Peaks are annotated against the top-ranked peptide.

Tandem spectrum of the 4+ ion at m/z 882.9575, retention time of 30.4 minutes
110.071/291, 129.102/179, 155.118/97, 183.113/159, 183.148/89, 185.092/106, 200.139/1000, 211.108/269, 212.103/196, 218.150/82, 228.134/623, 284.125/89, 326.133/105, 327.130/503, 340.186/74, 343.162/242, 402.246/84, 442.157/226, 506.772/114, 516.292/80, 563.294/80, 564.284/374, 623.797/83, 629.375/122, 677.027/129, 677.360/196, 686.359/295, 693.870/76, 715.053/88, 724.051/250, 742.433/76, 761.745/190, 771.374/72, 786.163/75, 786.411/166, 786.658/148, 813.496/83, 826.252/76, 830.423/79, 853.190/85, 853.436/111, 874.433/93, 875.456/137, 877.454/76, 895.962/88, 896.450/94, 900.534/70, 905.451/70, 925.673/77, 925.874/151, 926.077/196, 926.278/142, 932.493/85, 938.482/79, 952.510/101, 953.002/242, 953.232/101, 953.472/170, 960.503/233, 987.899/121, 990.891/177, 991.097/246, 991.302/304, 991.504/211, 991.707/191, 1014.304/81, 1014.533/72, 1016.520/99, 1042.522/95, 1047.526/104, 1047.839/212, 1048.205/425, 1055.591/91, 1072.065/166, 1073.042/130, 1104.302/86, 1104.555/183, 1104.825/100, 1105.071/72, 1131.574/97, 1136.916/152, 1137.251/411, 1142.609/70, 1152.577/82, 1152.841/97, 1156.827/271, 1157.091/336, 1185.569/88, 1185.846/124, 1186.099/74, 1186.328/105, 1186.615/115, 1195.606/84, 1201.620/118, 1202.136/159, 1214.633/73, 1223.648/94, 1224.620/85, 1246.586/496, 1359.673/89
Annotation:
y11: 1246.586
y11++: 623.797
y12 +L: 1359.673
y22++: 1201.620
b8++: 506.772
b9++ +D: 564.284
b10 +P: 1224.620
b17++: 960.503
b18+++ +H: 686.359
b19+++ +L: 724.051
b20+++ +L: 761.745
y17-NH3++: 938.482
Imm-H: 110.071
What it could be:
1) ARENYKLHDPDSPLLLGHLLPSDTVQQGMQR	highly likely
Formula: C153H246N46O48S
Calculated mass: 3527.7943 Da
Mass error: +1.9 ppm
Intensity explained: 17%
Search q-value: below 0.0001
Taxon: Akkermansia muciniphila
Measured neutral mass: 3527.801 Da

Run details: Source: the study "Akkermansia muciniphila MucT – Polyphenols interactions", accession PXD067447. Organism(s): Akkermansia muciniphila ATCC BAA-835. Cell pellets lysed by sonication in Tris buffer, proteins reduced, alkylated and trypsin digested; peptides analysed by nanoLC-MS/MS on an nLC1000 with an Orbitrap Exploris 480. Experimental condition: strain: MucT (ATCC BAA-835); material: cells; medium: basal medium; treatment: vehicle control; time: 21 h. Proteins were proteolysed with trypsin. The mass spectrometer used was Orbitrap Exploris 480, with HCD as the fragmentation method.